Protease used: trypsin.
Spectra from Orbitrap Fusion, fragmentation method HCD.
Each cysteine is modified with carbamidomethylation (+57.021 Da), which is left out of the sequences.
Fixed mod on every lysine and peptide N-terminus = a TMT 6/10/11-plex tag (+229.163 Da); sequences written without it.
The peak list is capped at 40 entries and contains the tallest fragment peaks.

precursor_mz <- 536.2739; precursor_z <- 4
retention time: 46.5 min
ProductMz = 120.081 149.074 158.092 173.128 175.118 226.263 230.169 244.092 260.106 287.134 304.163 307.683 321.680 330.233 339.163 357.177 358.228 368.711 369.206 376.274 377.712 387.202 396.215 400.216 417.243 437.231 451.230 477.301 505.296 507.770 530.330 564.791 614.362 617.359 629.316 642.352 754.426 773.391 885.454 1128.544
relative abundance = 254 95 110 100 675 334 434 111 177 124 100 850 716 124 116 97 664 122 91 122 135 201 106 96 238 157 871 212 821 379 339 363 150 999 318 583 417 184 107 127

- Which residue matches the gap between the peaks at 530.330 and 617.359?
  The interval measures 87.029 and matches serine (S), residue mass 87.032.

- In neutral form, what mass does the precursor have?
  2141.066 Da [(m/z − 1.00728) × 4].

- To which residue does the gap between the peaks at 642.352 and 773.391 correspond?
  Gap: 131.039 | Match: methionine (M) | Residue mass: 131.040

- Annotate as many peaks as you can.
  y1	175.118
y2	304.163
y3	417.243
y4	530.330
y5	617.359
y6	754.426
y6++	377.712
y7	885.454
y9	1128.544
b1	358.228
b2	505.296
b3	642.352
b3++	321.680
b4	773.391
b4++	387.202
b5++	451.230
b6++	507.770
b7++	564.791
b8++	629.316
y1-NH3	158.092
y2-NH3	287.134
y3-NH3	400.216
y6-H2O++	368.711
a1	330.233
a2	477.301
a3	614.362
int. NE	244.092
int. MQ	260.106
int. LNE-H2O	339.163
int. LNE	357.177
immonium F	120.081
cleaved tag	230.169

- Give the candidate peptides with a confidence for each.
  1. QFHMQLNEMHSLLER (0.99)

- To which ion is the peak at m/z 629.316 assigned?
  The peak at m/z 629.316 is assigned to b8++, which represents the first 8 residues (QFHMQLNE), charge 2+.